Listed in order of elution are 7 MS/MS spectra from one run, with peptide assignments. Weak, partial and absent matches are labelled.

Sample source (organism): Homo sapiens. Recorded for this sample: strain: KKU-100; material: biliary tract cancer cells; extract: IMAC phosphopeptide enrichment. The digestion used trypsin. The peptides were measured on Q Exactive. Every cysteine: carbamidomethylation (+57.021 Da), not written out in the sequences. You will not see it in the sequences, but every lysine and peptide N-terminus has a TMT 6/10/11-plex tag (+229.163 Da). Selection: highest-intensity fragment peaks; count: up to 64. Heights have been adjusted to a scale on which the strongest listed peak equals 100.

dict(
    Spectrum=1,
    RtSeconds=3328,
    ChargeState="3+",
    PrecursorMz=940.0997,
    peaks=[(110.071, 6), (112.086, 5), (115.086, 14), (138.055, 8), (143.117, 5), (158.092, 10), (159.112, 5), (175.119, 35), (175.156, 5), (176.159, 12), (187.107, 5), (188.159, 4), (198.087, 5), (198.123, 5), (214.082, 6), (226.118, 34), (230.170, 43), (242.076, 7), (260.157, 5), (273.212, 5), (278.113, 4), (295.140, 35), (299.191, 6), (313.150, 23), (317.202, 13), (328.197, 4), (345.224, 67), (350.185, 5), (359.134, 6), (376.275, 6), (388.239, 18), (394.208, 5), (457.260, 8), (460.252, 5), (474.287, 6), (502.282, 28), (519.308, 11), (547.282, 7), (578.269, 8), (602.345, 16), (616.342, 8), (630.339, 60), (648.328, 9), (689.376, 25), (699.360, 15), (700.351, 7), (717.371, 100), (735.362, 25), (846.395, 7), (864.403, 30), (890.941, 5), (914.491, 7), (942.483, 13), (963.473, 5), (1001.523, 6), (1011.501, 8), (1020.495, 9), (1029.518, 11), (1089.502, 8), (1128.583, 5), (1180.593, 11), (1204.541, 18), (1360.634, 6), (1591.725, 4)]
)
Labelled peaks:
- 175.119: y1
- 345.224: y3
- 460.252: y4
- 547.282: y5
- 648.328: y6
- 735.362: y7
- 864.403: y8
- 963.473: y9
- 1020.495: y10
- 317.202: b1
- 388.239: b2
- 502.282: b3
- 630.339: b4
- 717.371: b5
- 942.483: b7
- 1029.518: b8
- 1128.583: b9
- 158.092: y1-NH3
- 328.197: y3-NH3
- 846.395: y8-H2O
- 1204.541: y12-H3PO4
- 1360.634: y14-H3PO4
- 1591.725: y17-H3PO4
- 699.360: b5-H2O
- 700.351: b5-NH3
- 1011.501: b8-H2O
- 474.287: a3
- 602.345: a4
- 689.376: a5
- 914.491: a7
- 1001.523: a8
- 159.112: internal-SV-CO
- 187.107: internal-SV
- 198.123: internal-PQ-CO
- 226.118: internal-PQ
- 295.140: internal-QSP-H2O
- 313.150: internal-QSP
- 112.086: imm. R-NH3
- 230.170: tag ion
Sequence: SANQSPQSVGSSGVDS[Phospho]GVESTSDGLR selected as M+1, 98%
Backbone bonds with an ion: 17 of 25
Protein: Phosphatidate phosphatase LPIN1 (LPIN1, Q14693)

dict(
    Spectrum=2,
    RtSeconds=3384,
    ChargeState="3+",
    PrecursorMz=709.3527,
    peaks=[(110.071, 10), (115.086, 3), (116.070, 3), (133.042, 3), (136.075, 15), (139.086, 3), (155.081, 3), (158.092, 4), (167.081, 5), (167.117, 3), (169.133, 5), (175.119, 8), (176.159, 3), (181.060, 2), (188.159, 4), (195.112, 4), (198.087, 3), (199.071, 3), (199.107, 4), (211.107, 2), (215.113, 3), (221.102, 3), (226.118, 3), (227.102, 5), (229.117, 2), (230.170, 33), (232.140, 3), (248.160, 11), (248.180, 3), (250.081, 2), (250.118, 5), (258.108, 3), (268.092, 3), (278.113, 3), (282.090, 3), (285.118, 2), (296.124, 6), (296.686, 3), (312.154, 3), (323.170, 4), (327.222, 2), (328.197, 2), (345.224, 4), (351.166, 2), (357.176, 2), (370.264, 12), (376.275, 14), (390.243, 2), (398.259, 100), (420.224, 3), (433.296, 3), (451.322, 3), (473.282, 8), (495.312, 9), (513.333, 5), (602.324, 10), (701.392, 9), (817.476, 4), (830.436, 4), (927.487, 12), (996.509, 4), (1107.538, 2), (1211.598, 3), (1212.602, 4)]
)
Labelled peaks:
- 175.119: y1
- 232.140: y2
- 345.224: y3
- 473.282: y4
- 602.324: y5
- 701.392: y6
- 830.436: y7
- 927.487: y8
- 327.222: b1
- 398.259: b2
- 495.312: b3
- 817.476: b6
- 158.092: y1-NH3
- 215.113: y2-NH3
- 328.197: y3-NH3
- 996.509: y9-H3PO4
- 1211.598: y11-H3PO4
- 370.264: a2
- 167.117: internal-PP-CO
- 195.112: internal-PP
- 199.107: internal-PE-CO
- 211.107: internal-EV-H2O
- 226.118: internal-PQ
- 227.102: internal-PE
- 229.117: internal-EV
- 258.108: internal-EQ
- 323.170: internal-PPQ
- 357.176: internal-VEQ
- 420.224: internal-PPPQ
- 230.170: tag ion
- 1212.602: y11-H3PO4 iso1
Sequence: PAPPPQSQS[Phospho]PEVEQLGR, 95% or PAPPPQS[Phospho]QSPEVEQLGR, 5%
The peaks do not settle the modification site.
Backbone bonds with an ion: 12 of 16
Protein: Nuclear pore complex protein Nup98-Nup96 (NUP98, P52948)

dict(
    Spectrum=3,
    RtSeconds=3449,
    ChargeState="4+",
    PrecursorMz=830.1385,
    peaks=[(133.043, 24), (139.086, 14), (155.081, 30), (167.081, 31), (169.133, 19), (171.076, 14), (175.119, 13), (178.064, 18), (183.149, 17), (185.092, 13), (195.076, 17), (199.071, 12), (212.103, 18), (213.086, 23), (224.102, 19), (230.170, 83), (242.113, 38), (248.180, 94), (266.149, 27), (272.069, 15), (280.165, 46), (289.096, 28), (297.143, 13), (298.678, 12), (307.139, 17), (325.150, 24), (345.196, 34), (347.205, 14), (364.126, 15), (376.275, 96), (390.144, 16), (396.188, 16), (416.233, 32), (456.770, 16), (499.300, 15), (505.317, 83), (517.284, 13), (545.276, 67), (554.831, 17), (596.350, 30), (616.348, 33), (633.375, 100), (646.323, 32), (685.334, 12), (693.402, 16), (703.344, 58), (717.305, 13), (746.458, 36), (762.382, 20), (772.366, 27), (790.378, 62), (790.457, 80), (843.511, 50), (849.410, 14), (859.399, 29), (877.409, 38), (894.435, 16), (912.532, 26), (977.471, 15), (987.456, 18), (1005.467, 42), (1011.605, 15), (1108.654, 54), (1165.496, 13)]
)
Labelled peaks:
- 376.275: y1
- 505.317: y2
- 633.375: y3
- 746.458: y4
- 843.511: y5
- 345.196: b1
- 416.233: b2
- 545.276: b3
- 646.323: b4
- 703.344: b5
- 790.378: b6
- 877.409: b7
- 1005.467: b8
- 1165.496: b9
- 616.348: y3-NH3
- 912.532: y6-H3PO4
- 456.770: y6-H3PO4^2
- 1011.605: y7-H3PO4
- 1108.654: y8-H3PO4
- 554.831: y8-H3PO4^2
- 685.334: b5-H2O
- 772.366: b6-H2O
- 859.399: b7-H2O
- 987.456: b8-H2O
- 517.284: a3
- 762.382: a6
- 849.410: a7
- 977.471: a8
- 155.081: internal-PG
- 224.102: internal-PGS-H2O
- 242.113: internal-PGS
- 289.096: internal-QC
- 364.126: internal-PVS[Phospho]
- 390.144: internal-CQT
- 133.043: imm. C(cam)
- 230.170: tag ion
Sequence: DAETGSSQCQTPGSTASSEPVS[Phospho]PLQEK selected as M+1, 99%
Backbone bonds with an ion: 14 of 26
Protein: Rho GTPase-activating protein 32 (ARHGAP32, A7KAX9)

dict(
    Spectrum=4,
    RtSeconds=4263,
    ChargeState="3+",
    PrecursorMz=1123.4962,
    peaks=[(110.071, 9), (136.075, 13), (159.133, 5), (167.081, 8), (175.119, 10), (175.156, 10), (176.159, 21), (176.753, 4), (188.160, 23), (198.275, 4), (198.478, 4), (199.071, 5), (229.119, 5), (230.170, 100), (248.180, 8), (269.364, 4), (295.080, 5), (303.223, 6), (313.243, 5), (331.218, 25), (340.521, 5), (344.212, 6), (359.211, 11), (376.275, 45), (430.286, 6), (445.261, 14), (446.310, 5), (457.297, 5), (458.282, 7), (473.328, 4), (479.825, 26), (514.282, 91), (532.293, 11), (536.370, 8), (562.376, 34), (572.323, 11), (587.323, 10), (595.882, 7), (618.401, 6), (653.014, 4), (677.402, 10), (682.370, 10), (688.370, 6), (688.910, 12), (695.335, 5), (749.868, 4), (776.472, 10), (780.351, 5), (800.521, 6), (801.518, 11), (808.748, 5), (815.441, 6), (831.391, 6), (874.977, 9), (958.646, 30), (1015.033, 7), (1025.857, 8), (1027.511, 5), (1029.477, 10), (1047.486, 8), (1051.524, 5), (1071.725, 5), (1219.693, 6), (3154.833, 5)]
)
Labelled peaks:
- 376.275: y1
- 562.376: y3
- 677.402: y4
- 776.472: y5
- 595.882: y7^2
- 688.910: y9^2
- 874.977: y13^2
- 331.218: b1
- 445.261: b2
- 780.351: b5
- 514.282: b3-H3PO4
- 682.370: b5-H3PO4
- 303.223: a1
- 136.075: imm. Y
- 230.170: tag ion
Sequence: TNS[Phospho]PAYS[Phospho]DIS[Phospho]DAGEDGEGKVDSVK, 35% or TNS[Phospho]PAY[Phospho]S[Phospho]DISDAGEDGEGKVDSVK, 30% or TNS[Phospho]PAY[Phospho]SDIS[Phospho]DAGEDGEGKVDSVK, 20%
The peaks do not settle the modification site.
Protein: Zinc finger protein 609 (ZNF609, O15014)

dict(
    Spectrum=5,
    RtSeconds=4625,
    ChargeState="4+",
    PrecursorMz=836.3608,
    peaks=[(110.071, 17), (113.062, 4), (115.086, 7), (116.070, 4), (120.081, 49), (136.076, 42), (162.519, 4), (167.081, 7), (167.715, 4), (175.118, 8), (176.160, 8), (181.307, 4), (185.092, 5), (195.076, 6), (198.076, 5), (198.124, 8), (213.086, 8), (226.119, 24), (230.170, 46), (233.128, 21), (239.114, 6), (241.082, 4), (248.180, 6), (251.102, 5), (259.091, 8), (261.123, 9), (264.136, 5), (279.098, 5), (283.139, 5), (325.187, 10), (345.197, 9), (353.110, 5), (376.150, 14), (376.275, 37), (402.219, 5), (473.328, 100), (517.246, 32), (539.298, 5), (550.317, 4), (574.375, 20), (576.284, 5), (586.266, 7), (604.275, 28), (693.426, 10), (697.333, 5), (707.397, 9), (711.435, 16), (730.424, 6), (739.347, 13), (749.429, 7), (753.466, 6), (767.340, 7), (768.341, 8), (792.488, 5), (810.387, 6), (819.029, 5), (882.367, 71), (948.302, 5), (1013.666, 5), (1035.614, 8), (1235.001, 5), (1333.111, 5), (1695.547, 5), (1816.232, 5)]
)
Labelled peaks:
- 376.275: y1
- 473.328: y2
- 574.375: y3
- 711.435: y4
- 1035.614: y7
- 345.197: b1
- 402.219: b2
- 517.246: b3
- 604.275: b4
- 767.340: b5
- 882.367: b6
- 693.426: y4-H2O
- 792.488: y5-H2O
- 586.266: b4-H2O
- 576.284: a4
- 739.347: a5
- 185.092: internal-DP-CO
- 198.124: internal-PQ-CO
- 213.086: internal-DP
- 226.119: internal-PQ
- 233.128: internal-PY-CO
- 239.114: internal-HT
- 241.082: internal-EE-H2O
- 251.102: internal-SY
- 259.091: internal-EE
- 261.123: internal-PY
- 279.098: internal-YD
- 325.187: internal-PQV
- 376.150: internal-YDP
- 110.071: imm. H
- 120.081: imm. F
- 136.076: imm. Y
- 230.170: tag ion
- 768.341: b5 iso1
Sequence: DGDSYDPYDFS[Phospho]DTEEEMPQVHTPK selected as M+2, 45% or DGDSYDPYDFSDT[Phospho]EEEMPQVHTPK selected as M+2, 25% or DGDSYDPY[Phospho]DFSDTEEEMPQVHTPK selected as M+2, 20%
The peaks do not settle the modification site.
Protein: DNA replication licensing factor MCM3 (MCM3, P25205)

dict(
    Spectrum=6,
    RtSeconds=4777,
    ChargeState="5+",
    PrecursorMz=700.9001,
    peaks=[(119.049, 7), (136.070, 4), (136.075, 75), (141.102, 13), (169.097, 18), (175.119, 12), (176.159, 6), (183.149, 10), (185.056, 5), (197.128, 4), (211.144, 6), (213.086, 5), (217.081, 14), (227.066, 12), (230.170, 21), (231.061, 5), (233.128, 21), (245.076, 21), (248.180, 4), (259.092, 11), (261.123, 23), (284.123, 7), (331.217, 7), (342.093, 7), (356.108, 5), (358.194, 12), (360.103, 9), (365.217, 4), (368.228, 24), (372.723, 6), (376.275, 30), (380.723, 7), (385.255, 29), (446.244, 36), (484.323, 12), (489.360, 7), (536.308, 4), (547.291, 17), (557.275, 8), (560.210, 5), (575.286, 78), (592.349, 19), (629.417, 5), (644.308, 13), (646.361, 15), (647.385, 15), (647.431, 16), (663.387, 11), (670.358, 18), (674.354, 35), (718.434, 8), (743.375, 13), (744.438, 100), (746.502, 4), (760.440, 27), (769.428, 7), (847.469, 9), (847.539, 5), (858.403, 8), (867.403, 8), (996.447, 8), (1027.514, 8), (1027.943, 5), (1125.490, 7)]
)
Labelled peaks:
- 175.119: y1
- 385.255: y3
- 484.323: y4
- 647.385: y5
- 744.438: y6
- 372.723: y6^2
- 331.217: b1
- 446.244: b2
- 575.286: b3
- 674.354: b4
- 368.228: y3-NH3
- 557.275: b3-H2O
- 547.291: a3
- 646.361: a4
- 141.102: internal-PA-CO
- 169.097: internal-PA
- 183.149: internal-PL-CO
- 197.128: internal-VP
- 211.144: internal-PL
- 217.081: internal-SE
- 227.066: internal-DE-H2O
- 231.061: internal-DD
- 233.128: internal-PY-CO
- 245.076: internal-DE
- 261.123: internal-PY
- 342.093: internal-DED-H2O
- 360.103: internal-DED
- 136.075: imm. Y
- 230.170: tag ion
Sequence: TDEVPAGGS[Phospho]RSEAEDEDDEDY[Phospho]VPYVPLR selected as M+1, 35% or TDEVPAGGS[Phospho]RS[Phospho]EAEDEDDEDYVPYVPLR selected as M+1, 30% or TDEVPAGGSRS[Phospho]EAEDEDDEDY[Phospho]VPYVPLR selected as M+1, 25%
The peaks do not settle the modification site.
Protein: Probable ATP-dependent RNA helicase DDX41 (DDX41, Q9UJV9)

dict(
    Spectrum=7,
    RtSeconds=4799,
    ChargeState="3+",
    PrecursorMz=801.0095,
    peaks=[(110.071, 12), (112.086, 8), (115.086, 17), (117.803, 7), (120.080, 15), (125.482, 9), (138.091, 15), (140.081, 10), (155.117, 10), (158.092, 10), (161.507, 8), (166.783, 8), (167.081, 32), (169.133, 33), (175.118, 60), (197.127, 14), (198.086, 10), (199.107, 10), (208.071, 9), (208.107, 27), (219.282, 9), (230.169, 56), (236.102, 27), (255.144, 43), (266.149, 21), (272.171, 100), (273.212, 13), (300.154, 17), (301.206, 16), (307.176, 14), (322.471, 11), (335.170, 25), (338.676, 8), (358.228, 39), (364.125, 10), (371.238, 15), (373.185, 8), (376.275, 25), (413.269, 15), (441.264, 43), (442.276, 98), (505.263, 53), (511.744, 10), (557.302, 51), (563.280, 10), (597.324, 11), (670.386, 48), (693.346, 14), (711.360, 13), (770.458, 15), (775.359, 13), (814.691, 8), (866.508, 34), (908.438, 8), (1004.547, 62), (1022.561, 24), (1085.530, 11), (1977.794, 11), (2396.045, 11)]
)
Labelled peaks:
- 175.118: y1
- 272.171: y2
- 371.238: y3
- 442.276: y4
- 557.302: y5
- 670.386: y6
- 866.508: y8
- 301.206: b1
- 358.228: b2
- 505.263: b3
- 158.092: y1-NH3
- 255.144: y2-NH3
- 1022.561: y10-H3PO4
- 441.264: b3-CH4SO
- 775.359: b6-H3PO4
- 273.212: a1
- 169.133: internal-PV-CO
- 197.127: internal-PV
- 300.154: internal-LDA
- 364.125: internal-S[Phospho]PV
- 112.086: imm. R-NH3
- 230.169: tag ion
Sequence: AGM[Oxidation]SS[Phospho]NQS[Phospho]ISS[Phospho]PVLDAVPR, 45% or AGM[Oxidation]S[Phospho]SNQS[Phospho]ISS[Phospho]PVLDAVPR, 30% or AGM[Oxidation]SS[Phospho]NQS[Phospho]IS[Phospho]SPVLDAVPR, 10% or AGM[Oxidation]S[Phospho]SNQS[Phospho]IS[Phospho]SPVLDAVPR, 10%
The peaks do not settle the modification site.
Protein: Serine/arginine repetitive matrix protein 2 (SRRM2, Q9UQ35)